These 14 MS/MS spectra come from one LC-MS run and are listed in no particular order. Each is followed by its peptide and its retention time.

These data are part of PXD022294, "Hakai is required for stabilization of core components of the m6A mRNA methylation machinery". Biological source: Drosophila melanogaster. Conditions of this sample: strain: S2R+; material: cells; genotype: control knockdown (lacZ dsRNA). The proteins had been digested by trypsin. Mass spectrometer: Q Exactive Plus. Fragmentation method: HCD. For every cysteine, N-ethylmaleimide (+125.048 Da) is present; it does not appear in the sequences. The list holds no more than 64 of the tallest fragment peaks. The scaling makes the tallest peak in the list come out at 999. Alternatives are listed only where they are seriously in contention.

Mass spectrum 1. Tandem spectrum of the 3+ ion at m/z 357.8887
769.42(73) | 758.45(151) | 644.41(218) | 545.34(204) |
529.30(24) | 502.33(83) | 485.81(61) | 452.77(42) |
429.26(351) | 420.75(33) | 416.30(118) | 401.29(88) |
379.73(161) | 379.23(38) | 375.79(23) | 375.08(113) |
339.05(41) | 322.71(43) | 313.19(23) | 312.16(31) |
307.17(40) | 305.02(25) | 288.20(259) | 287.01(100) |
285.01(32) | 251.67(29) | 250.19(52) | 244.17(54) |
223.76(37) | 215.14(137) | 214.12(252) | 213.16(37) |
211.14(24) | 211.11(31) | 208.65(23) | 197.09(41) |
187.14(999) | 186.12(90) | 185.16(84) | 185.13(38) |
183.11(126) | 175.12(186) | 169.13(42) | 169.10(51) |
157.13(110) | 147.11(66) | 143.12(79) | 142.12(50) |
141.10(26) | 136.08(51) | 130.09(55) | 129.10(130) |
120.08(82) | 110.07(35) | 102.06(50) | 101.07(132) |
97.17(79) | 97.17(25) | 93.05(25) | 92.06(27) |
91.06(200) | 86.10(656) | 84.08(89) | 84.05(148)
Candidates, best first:
1. TIVNVEIRK | 99%
Peak identities:
84.05: imm E-H2O
84.08: imm K-NH3
86.10: imm L/I
102.06: imm E
129.10: y1-H2O
130.09: y1-NH3
147.11: y1
185.16: int(IV-CO)
186.12: int(VN-CO)
187.14: a2
208.65: y3++
213.16: int(IV)
214.12: int(VN)
215.14: b2
313.19: int(VNV)
322.71: y5++
379.73: y6++
416.30: y3
420.75: y7-NH3++
429.26: y7++
485.81: y8++
545.34: y4
644.41: y5
758.45: y6
tR = 78.2 min

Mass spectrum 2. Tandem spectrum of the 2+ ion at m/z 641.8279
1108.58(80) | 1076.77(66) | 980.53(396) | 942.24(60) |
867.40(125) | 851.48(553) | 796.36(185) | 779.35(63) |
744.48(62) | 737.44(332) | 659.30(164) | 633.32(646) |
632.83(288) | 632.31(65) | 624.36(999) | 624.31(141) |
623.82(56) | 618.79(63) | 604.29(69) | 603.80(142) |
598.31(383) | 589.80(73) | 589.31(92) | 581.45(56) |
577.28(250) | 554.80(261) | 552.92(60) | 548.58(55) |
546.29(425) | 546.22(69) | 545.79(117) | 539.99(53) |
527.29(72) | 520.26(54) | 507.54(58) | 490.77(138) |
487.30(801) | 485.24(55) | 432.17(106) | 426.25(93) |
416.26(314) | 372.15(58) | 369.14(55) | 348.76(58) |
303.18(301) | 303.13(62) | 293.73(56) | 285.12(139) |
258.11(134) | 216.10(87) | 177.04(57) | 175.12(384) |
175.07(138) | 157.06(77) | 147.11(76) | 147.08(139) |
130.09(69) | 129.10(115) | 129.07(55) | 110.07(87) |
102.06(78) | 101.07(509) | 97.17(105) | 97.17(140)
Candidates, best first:
1. SSQENLHALQR | 99%
Peak identities:
101.07: imm Q
102.06: imm E
110.07: imm H
147.08: a2
157.06: b2-H2O
175.07: b2
175.12: y1
216.10: int(SQ)
258.11: int(QE)
285.12: b3-H2O
303.13: b3
303.18: y2
372.15: int(QEN)
416.26: y3
426.25: y7++
432.17: b4
485.24: int(QENL)
487.30: y4
490.77: y8++
545.79: y9-H2O++
546.22: b5
546.29: y9-NH3++
554.80: y9++
589.31: y10-H2O++
589.80: y10-NH3++
598.31: y10++
624.36: y5
632.83: precursor-H2O++
633.32: precursor-NH3++
659.30: b6
737.44: y6
796.36: b7
851.48: y7
867.40: b8
980.53: y8
1108.58: y9
tR = 48.0 min

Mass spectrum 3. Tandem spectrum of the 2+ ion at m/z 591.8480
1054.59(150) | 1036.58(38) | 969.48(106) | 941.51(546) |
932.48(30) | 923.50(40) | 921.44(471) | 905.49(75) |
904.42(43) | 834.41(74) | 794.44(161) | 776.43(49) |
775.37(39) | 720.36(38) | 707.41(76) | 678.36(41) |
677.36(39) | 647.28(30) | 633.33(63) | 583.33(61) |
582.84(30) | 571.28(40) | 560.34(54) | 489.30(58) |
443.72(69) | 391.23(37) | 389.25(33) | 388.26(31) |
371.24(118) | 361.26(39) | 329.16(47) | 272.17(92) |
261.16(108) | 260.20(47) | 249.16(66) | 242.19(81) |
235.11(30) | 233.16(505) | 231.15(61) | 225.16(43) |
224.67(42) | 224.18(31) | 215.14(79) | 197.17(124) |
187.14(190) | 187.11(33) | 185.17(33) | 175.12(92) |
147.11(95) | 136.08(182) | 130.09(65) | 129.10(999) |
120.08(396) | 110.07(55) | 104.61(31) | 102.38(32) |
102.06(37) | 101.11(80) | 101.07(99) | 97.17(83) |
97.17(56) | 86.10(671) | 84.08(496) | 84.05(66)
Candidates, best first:
1. KIFSFATQLK | 99%
Peak identities:
84.05: imm Q-NH3
84.08: imm K-NH3
86.10: imm L/I
101.07: imm Q
101.11: a1
120.08: imm F
129.10: y1-H2O
130.09: y1-NH3
147.11: y1
224.18: b2-H2O
225.16: b2-NH3
242.19: b2
260.20: y2
361.26: a3
371.24: b3-H2O
388.26: y3
389.25: b3
489.30: y4
560.34: y5
582.84: precursor-H2O++
583.33: precursor-NH3++
677.36: b6-NH3
707.41: y6
776.43: y7-H2O
794.44: y7
905.49: b8-H2O
923.50: b8
941.51: y8
1036.58: b9
1054.59: y9
tR = 120.1 min

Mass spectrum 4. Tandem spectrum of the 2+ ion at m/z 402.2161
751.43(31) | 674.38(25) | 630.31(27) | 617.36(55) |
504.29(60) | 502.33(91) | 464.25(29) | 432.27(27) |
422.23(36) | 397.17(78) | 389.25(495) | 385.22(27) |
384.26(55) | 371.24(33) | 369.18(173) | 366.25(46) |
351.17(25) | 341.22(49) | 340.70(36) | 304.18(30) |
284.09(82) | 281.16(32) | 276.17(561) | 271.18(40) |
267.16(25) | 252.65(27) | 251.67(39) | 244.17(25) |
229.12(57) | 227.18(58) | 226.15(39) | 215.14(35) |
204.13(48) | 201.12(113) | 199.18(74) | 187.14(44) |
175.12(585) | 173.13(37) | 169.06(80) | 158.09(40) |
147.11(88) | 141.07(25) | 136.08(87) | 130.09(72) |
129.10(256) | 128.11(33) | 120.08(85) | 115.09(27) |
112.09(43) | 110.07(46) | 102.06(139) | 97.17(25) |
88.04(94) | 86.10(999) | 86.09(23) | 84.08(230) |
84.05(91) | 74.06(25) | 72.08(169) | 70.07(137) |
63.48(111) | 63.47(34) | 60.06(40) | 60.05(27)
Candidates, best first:
1. EGDLLTR | 95%
2. EGDIITR | 5%
The sequence fits with Ile and with Leu.
Peak identities for the first candidate:
74.06: imm T
84.05: imm E-H2O
86.10: imm L/I
88.04: imm D
102.06: a1
112.09: imm R-NH3
158.09: y1-NH3
169.06: b2-H2O
175.12: y1
187.14: int(LT-CO)
199.18: int(LL-CO)
201.12: int(DL-CO)
215.14: int(LT)
227.18: int(LL)
229.12: int(DL)
251.67: y4++
276.17: y2
284.09: b3-H2O
371.24: y3-H2O
389.25: y3
397.17: b4-H2O
502.33: y4
617.36: y5
674.38: y6
tR = 55.9 min

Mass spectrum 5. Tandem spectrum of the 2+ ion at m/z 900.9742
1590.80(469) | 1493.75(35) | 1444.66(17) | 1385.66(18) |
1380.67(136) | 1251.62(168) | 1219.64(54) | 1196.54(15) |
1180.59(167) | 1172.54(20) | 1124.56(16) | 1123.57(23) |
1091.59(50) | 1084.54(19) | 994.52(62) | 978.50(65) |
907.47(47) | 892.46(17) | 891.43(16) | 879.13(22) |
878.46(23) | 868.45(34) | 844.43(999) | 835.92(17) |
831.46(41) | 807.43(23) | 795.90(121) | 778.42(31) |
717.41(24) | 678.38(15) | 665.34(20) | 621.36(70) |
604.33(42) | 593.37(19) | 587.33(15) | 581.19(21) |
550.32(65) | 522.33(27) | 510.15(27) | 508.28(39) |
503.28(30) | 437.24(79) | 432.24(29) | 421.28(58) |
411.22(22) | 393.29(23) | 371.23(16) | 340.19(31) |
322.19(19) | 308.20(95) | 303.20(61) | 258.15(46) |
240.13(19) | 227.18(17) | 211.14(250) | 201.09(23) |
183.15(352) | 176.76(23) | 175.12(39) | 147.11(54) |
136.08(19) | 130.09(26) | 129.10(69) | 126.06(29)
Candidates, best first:
1. LPPLEAGEYNLTAEGVK | 99%
Peak identities:
129.10: y1-H2O
130.09: y1-NH3
136.08: imm Y
147.11: y1
183.15: a2
201.09: int(EA)
211.14: b2
303.20: y3
308.20: b3
340.19: int(PLE)
393.29: a4
411.22: int(PLEA)
421.28: b4
432.24: y4
437.24: int(PPLE)
503.28: y5
508.28: int(PPLEA)
522.33: a5
550.32: b5
593.37: a6
604.33: y6
621.36: b6
678.38: b7
717.41: y7
795.90: y15++
807.43: b8
831.46: y8
835.92: y16-NH3++
844.43: y16++
892.46: precursor-NH3++
994.52: y9
1084.54: b10
1123.57: y10
1180.59: y11
1251.62: y12
1380.67: y13
1493.75: y14
1590.80: y15
tR = 155.0 min

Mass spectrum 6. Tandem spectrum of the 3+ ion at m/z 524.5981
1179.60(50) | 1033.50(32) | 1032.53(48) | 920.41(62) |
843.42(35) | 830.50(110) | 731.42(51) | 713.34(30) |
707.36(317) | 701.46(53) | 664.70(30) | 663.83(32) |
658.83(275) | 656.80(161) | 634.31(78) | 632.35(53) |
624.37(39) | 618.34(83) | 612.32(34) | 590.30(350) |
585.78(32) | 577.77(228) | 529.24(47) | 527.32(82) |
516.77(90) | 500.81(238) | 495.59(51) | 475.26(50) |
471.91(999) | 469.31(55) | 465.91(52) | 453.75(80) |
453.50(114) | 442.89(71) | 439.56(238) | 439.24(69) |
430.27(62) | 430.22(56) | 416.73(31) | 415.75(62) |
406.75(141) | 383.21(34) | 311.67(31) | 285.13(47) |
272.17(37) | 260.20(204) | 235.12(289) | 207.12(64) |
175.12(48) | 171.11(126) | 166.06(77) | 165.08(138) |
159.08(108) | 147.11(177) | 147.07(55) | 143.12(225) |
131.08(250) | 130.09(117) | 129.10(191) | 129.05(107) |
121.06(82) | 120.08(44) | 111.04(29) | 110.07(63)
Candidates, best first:
1. SAPHFAETARDEIK | 99%
Peak identities:
110.07: imm H
120.08: imm F
129.10: y1-H2O
130.09: y1-NH3
131.08: a2
147.11: y1
159.08: b2
260.20: y2
416.73: y7++
439.56: y11+++
471.91: y12+++
495.59: y13+++
516.77: y9++
590.30: y10++
656.80: b12++
658.83: y11++
707.36: y12++
713.34: b13++
1032.53: y9
1179.60: y10
tR = 73.9 min

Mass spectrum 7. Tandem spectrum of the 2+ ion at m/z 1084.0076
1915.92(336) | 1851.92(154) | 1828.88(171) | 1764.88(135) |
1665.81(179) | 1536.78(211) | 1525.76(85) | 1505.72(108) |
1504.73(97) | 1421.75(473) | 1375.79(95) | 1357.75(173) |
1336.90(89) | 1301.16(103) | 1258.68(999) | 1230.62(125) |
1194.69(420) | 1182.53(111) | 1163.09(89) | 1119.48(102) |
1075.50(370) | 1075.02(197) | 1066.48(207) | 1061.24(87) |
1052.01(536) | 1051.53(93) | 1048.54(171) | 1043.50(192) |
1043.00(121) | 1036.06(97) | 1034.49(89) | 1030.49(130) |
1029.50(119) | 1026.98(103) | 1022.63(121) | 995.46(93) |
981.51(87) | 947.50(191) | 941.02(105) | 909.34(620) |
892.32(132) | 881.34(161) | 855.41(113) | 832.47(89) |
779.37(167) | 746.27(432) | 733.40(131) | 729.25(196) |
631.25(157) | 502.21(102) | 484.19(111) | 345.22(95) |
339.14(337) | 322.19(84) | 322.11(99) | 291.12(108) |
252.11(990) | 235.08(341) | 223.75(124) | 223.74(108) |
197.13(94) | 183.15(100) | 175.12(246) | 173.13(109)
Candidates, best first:
1. NHSYEDYPITDVLQM(ox)IGR | 99%
Peak identities:
175.12: y1
235.08: b2-NH3
252.11: b2
322.11: b3-NH3
339.14: b3
345.22: y3
484.19: b4-H2O
502.21: b4
631.25: b5
729.25: b6-NH3
733.40: y6
746.27: b6
832.47: y7
881.34: a7
892.32: b7-NH3
909.34: b7
947.50: y8
1026.98: y17++
1048.54: y9
1052.01: precursor-CH4SO++
1075.50: precursor-NH3++
1119.48: b9
1194.69: y11-CH4SO
1258.68: y11
1357.75: y12-CH4SO
1421.75: y12
1536.78: y13
1665.81: y14
1764.88: y15-CH4SO
1828.88: y15
1851.92: y16-CH4SO
1915.92: y16
tR = 195.7 min

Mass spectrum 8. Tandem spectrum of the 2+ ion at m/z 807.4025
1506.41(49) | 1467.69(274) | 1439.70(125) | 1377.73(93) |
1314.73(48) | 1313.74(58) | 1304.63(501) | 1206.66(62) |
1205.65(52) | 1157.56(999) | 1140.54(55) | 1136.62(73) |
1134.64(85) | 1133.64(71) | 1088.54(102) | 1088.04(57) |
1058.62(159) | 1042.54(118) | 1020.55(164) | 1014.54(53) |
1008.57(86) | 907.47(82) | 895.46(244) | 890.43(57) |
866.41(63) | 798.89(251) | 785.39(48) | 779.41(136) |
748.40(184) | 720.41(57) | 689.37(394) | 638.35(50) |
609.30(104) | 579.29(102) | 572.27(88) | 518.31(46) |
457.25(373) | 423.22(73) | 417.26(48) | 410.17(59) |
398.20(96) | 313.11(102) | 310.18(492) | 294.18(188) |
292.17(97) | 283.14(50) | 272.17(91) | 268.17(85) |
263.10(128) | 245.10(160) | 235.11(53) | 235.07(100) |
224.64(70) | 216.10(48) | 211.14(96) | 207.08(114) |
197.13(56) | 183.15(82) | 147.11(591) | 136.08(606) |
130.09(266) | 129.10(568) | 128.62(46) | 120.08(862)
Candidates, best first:
1. RLFTTEFFDFYK | 99%
Peak identities:
120.08: imm F
129.10: y1-H2O
130.09: y1-NH3
136.08: imm Y
147.11: y1
235.11: int(FD-CO)
263.10: int(FD)
292.17: y2-H2O
310.18: y2
410.17: int(FFD)
417.26: b3
457.25: y3
518.31: b4
572.27: y4
579.29: b9++
748.40: b6
798.89: precursor-NH3++
866.41: y6
895.46: b7
1014.54: a8
1042.54: b8
1140.54: b9-NH3
1157.56: b9
1304.63: b10
1439.70: a11
1467.69: b11
Apparently also in the isolation window: M(ox)SPM(ox)IIQGLWEFK [z=2] - b2 235.07, y2 294.18, y3 423.22, y4 609.30, y6 779.41, y7 907.47, y8 1020.55, y9 1133.64, y11 1377.73
tR = 194.8 min

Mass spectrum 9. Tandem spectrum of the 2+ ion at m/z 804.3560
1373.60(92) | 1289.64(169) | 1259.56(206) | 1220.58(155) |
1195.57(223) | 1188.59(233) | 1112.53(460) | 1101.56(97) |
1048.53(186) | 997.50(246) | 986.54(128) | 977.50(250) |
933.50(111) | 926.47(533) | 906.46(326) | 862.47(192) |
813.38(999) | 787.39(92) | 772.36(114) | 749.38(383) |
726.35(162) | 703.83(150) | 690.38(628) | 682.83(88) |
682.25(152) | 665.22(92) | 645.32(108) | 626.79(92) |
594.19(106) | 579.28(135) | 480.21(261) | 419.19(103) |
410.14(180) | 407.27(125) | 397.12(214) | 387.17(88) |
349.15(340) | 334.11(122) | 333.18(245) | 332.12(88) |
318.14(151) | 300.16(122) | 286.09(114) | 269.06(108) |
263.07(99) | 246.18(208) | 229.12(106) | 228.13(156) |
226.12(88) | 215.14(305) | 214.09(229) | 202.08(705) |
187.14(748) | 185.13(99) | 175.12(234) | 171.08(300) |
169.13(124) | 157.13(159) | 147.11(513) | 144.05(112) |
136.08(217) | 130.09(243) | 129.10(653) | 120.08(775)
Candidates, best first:
1. SNFM(ox)DAISFVM(ox)GEK | 99%
Peak identities:
120.08: imm F
129.10: y1-H2O
130.09: y1-NH3
147.11: y1
157.13: int(AI-CO)
185.13: int(AI)
202.08: b2
263.07: int(M(ox)D)
300.16: int(DAI)
332.12: b3-NH3
333.18: y3
334.11: int(M(ox)DA)
349.15: b3
410.14: int(FM(ox)D)
480.21: y4
579.28: y5
594.19: b5-NH3
665.22: b6-NH3
682.25: b6
703.83: y12++
726.35: y6
749.38: y7-CH4SO
772.36: precursor-CH4SO++
813.38: y7
862.47: y8-CH4SO
926.47: y8
933.50: y9-CH4SO
997.50: y9
1048.53: y10-CH4SO
1112.53: y10
1195.57: y11-CH4SO
1259.56: y11
tR = 161.7 min

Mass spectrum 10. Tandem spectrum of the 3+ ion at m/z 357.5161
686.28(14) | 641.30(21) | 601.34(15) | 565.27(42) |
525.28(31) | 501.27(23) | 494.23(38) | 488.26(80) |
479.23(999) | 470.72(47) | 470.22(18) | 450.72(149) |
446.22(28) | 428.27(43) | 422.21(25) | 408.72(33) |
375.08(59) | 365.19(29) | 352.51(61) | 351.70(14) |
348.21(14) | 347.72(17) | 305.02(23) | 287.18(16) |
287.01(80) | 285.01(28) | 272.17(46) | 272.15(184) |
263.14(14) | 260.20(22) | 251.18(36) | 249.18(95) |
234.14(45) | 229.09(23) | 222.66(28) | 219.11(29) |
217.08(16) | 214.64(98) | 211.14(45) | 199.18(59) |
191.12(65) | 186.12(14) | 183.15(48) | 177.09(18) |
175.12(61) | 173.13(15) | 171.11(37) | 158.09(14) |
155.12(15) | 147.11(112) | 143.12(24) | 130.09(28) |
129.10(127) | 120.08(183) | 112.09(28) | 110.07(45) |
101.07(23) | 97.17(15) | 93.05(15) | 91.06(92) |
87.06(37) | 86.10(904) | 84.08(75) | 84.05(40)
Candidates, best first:
1. IGGNADDRPR | 99%
Peak identities:
86.10: imm L/I
87.06: imm N
112.09: imm R-NH3
143.12: a2
158.09: y1-NH3
171.11: b2
175.12: y1
214.64: y3++
229.09: int(GGN)
272.15: y4++
272.17: y2
365.19: y6++
422.21: y7++
428.27: y3
450.72: y8++
470.22: y9-H2O++
470.72: y9-NH3++
479.23: y9++
641.30: y5-NH3
tR = 17.7 min

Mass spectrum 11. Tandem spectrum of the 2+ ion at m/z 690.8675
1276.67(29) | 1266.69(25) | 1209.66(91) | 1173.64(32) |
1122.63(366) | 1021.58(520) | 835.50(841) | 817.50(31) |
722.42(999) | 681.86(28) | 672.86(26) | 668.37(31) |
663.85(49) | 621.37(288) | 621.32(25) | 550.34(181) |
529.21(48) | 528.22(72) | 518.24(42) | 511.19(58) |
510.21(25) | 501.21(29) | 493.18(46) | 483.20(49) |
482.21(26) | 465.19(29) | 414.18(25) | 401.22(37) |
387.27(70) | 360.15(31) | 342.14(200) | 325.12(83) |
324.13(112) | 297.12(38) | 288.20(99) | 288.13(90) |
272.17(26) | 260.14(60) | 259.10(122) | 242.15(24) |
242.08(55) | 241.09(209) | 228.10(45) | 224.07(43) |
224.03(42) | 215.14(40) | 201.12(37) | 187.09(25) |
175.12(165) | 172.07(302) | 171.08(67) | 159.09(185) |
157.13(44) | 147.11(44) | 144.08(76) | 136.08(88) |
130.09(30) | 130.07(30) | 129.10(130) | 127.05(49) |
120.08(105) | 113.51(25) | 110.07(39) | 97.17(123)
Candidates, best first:
1. NGSTWLTAYVLR | 99%
Peak identities:
136.08: imm Y
144.08: a2
159.09: imm W
172.07: b2
175.12: y1
215.14: int(LT)
241.09: b3-H2O
242.08: b3-NH3
259.10: b3
260.14: int(TW-CO)
288.13: int(TW)
288.20: y2
342.14: b4-H2O
360.15: b4
387.27: y3
401.22: int(TWL)
528.22: b5-H2O
529.21: b5-NH3
550.34: y4
621.37: y5
681.86: precursor-H2O++
722.42: y6
817.50: y7-H2O
835.50: y7
1021.58: y8
1122.63: y9
1209.66: y10
1266.69: y11
tR = 185.0 min

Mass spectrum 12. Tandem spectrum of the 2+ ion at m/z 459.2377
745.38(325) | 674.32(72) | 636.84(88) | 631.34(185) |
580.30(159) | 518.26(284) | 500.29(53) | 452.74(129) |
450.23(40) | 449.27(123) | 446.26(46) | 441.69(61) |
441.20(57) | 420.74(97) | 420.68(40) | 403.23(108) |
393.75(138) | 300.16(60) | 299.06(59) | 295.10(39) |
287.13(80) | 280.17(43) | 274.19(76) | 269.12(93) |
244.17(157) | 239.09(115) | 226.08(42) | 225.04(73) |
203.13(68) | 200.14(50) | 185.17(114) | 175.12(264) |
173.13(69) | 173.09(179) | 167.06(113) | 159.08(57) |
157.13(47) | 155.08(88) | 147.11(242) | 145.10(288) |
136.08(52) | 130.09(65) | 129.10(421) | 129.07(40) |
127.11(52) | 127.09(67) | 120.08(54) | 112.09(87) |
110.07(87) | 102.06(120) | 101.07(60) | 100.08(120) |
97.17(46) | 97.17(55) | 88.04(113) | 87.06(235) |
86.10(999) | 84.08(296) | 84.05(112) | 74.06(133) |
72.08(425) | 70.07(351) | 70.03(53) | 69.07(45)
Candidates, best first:
1. ATNLDEVR | 99%
Peak identities:
72.08: imm V
74.06: imm T
84.05: imm E-H2O
86.10: imm L/I
87.06: imm N
88.04: imm D
102.06: imm E
112.09: imm R-NH3
145.10: a2
155.08: b2-H2O
173.09: b2
175.12: y1
269.12: b3-H2O
274.19: y2
287.13: b3
403.23: y3
450.23: precursor-H2O++
518.26: y4
631.34: y5
745.38: y6
tR = 47.0 min

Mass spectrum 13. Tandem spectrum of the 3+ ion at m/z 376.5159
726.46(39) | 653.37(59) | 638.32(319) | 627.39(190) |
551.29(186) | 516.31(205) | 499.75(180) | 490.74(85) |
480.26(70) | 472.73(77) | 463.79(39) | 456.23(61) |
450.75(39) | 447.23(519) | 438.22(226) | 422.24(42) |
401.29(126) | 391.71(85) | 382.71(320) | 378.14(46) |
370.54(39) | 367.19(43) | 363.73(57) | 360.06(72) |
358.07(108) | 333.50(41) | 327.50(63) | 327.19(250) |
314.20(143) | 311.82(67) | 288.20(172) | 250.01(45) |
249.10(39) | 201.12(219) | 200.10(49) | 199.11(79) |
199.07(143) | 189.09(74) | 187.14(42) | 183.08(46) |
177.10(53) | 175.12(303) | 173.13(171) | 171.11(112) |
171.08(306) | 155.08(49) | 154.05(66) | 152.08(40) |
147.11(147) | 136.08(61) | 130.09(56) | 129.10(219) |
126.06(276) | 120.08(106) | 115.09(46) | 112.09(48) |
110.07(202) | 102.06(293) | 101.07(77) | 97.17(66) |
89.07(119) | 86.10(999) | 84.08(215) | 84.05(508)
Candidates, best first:
1. ESEEHDLLR | 99%
Peak identities:
84.05: imm E-H2O
86.10: imm L/I
102.06: a1
110.07: imm H
112.09: imm R-NH3
175.12: y1
189.09: a2
199.07: b2-H2O
288.20: y2
327.19: y5++
333.50: y8+++
382.71: y6-H2O++
391.71: y6++
401.29: y3
447.23: y7-H2O++
456.23: y7++
490.74: y8-H2O++
499.75: y8++
516.31: y4
653.37: y5
tR = 51.7 min

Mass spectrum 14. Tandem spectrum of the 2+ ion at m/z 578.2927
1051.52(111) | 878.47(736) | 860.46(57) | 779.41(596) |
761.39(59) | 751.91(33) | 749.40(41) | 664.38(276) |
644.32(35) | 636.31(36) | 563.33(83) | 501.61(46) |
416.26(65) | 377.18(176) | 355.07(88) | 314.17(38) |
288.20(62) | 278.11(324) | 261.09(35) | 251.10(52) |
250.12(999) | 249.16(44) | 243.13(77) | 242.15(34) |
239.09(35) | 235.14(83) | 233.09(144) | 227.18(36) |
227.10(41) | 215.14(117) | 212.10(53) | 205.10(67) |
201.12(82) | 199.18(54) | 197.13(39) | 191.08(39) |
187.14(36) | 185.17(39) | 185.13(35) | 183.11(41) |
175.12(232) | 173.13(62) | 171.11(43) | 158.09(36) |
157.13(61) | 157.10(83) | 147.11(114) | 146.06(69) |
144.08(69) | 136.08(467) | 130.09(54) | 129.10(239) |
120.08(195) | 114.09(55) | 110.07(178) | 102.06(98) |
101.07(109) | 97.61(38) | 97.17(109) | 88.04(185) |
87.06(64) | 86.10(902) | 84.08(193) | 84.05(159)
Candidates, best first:
1. NYVDTFQLR | 99%
Peak identities:
84.05: imm Q-NH3
86.10: imm L/I
87.06: a1
88.04: imm D
101.07: imm Q
120.08: imm F
136.08: imm Y
158.09: y1-NH3
175.12: y1
242.15: int(QL)
250.12: a2
261.09: b2-NH3
278.11: b2
288.20: y2
377.18: b3
416.26: y3
563.33: y4
664.38: y5
761.39: y6-H2O
779.41: y6
860.46: y7-H2O
878.47: y7
tR = 123.0 min